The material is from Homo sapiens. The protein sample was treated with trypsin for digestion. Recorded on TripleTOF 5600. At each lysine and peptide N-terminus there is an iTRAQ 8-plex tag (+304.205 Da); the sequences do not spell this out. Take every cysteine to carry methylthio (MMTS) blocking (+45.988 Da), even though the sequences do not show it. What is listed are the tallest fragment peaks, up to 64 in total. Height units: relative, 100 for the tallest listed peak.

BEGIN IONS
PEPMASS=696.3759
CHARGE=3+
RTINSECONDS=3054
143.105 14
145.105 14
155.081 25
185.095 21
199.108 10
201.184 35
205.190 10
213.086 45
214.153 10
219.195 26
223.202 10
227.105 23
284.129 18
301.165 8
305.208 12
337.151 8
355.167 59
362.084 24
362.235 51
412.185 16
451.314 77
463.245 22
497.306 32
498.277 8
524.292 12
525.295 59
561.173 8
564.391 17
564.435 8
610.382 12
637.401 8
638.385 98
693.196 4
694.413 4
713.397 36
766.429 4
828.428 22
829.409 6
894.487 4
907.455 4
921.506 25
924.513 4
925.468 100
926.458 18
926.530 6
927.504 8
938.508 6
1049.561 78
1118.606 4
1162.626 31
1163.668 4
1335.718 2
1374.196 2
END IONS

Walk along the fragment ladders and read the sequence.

Neutral precursor mass: 2086.106 Da, from m/z 696.3759 at charge 3+.

y series, C-terminal residue first, counted from water plus a proton (19.018):
y1 451.314: +432.296 = K(+304.21)
y3 713.397: +262.083 = a gap consistent with C(+45.99) + L/I, or D + F, or M + M
y4 828.428: +115.031 = D
y5 925.468: +97.040 = P
Taking the last y ion from MH+ leaves 1161.65 = a gap, not read here

For the b series, read from the N-terminus and start from a proton (1.007):
b1 362.235: +361.228 = G with the terminal +304.21
b2 525.295: +163.060 = Y
b3 638.385: +113.090 = L/I
b 921.506: +283.121 = a gap consistent with P + W
b 1049.561: +128.055 = Q
b 1162.626: +113.065 = L/I

From these steps alone: GYL[283.121 Da]QLPD[262.083 Da]K. L = Leu or Ile.

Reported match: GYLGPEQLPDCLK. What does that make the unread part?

283.121 Da is GPE, whose residues add up to 283.117.
262.083 Da is C[+45.9877]L, whose residues add up to 262.081.
The whole peptide comes to 2086.105 Da, against 2086.106 measured.

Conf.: 99%
Ion assignments:
m/z 925.468: y5
m/z 638.385: b3
m/z 1049.561: b7
m/z 451.314: y1
m/z 525.295: b2
m/z 362.235: b1
m/z 213.086: int. PD
m/z 713.397: y3
m/z 497.306: a2
m/z 1162.626: b8
m/z 921.506: b6
m/z 155.081: int. GP
m/z 362.084: int. PDC
m/z 227.105: int. PE
m/z 463.245: y5++
m/z 828.428: y4
m/z 412.185: int. GPEQ
m/z 610.382: a3
m/z 199.108: int. PE-CO
m/z 907.455: y5-H2O